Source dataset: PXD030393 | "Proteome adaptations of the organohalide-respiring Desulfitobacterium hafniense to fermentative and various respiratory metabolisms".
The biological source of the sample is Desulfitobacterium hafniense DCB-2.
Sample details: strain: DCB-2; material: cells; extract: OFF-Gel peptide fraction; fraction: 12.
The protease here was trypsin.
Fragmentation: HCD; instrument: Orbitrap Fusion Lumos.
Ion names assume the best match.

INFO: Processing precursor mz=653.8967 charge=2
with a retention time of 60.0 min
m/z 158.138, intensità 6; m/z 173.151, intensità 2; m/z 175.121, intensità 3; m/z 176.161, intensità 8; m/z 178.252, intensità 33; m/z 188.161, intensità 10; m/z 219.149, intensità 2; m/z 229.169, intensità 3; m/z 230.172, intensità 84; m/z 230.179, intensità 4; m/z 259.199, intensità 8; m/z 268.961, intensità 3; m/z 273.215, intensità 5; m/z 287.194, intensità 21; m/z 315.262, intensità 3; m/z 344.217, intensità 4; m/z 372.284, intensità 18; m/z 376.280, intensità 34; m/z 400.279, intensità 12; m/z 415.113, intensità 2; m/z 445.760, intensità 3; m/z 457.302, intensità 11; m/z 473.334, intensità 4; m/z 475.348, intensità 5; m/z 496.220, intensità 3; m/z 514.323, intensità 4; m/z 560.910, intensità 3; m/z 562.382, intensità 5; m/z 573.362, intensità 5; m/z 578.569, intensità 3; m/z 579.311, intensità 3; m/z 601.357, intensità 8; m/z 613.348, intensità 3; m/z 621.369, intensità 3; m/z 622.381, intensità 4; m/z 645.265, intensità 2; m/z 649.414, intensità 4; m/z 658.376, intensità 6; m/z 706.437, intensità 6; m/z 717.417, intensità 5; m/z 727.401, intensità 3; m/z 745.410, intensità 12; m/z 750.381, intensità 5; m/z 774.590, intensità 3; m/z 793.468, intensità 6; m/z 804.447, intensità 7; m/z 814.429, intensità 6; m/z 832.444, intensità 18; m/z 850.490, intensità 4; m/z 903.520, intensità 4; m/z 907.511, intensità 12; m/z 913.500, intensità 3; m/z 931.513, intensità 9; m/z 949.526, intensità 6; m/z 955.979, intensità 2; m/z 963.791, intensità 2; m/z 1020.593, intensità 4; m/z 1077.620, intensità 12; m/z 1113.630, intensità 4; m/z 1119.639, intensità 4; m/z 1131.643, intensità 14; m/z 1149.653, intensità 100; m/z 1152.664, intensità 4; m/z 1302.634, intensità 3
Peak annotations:
230.172  tag ion
259.199  a1
287.194  b1
372.284  a2
376.280  y1
400.279  b2
457.302  b3
475.348  y2
514.323  b4
562.382  y3
573.362  a5
601.357  b5
649.414  y4
658.376  b6
706.437  y5
717.417  a7
727.401  b7-H2O
745.410  b7
793.468  y6
804.447  a8
814.429  b8-H2O
832.444  b8
850.490  y7
903.520  a9
907.511  y8
913.500  b9-H2O
931.513  b9
1020.593  y9
Call: (+229.16)-GLGGSGSSVK(+229.16)
Probability correct: 99%
Calculated monoisotopic mass: 1305.7658 Da | Precursor mass error: +10.0 ppm | Share of listed intensity explained: 54% | Backbone bonds with an ion: 9 of 9 | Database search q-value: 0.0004 | Order not shown by the fragments: none